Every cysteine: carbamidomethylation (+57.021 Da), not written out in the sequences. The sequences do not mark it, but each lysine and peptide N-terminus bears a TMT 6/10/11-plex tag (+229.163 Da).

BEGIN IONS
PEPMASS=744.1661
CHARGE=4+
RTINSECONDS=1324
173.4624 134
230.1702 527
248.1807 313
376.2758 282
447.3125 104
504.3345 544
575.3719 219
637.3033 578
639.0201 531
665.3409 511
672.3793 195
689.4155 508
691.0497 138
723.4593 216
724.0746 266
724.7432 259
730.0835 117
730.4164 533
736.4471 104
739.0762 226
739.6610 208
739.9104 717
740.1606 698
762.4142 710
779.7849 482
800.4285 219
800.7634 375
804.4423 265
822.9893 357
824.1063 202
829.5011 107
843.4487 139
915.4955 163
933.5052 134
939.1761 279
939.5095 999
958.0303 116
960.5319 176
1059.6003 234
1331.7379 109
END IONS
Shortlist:
1. YEN[Deamidated]GKYDIKDVGVDNAGAK (95%)
Calculated monoisotopic mass: 2972.6266 Da; Mass error: +2.9 ppm; Backbone bonds with an ion: 11 of 18; Source protein: Maltose/maltodextrin-binding periplasmic protein (malE, P0AEX9); Species: Escherichia coli; Residues whose order the peaks leave open: Y1-N3, G4-D7, I8-D10
What each peak is: {"230.1702": "intact tag", "376.2758": "y1", "447.3125": "y2", "504.3345": "y3", "575.3719": "y4", "637.3033": "b3", "639.0201": "b10+++", "665.3409": "b7++", "689.4155": "y5", "691.0497": "b12+++", "724.0746": "b13+++", "739.6610": "precursor-H2O++++", "739.9104": "precursor-NH3++++", "740.1606": "precursor-NH3++++ isotope", "762.4142": "b14+++", "779.7849": "y16+++", "800.4285": "b15+++", "800.7634": "b15+++ isotope", "804.4423": "y6", "822.9893": "y12++", "824.1063": "b16+++", "958.0303": "b10++", "960.5319": "y8", "1059.6003": "y9"}

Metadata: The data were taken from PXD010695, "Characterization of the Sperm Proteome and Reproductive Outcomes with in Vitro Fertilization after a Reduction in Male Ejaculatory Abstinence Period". Derived from Homo sapiens. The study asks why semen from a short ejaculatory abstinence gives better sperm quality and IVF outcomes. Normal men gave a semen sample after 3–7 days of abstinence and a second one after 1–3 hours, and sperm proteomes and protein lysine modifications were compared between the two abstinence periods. Experimental condition: material: sperm from semen; clinical group: normal. Protease: trypsin. Instrument: Orbitrap Fusion; fragmentation: HCD.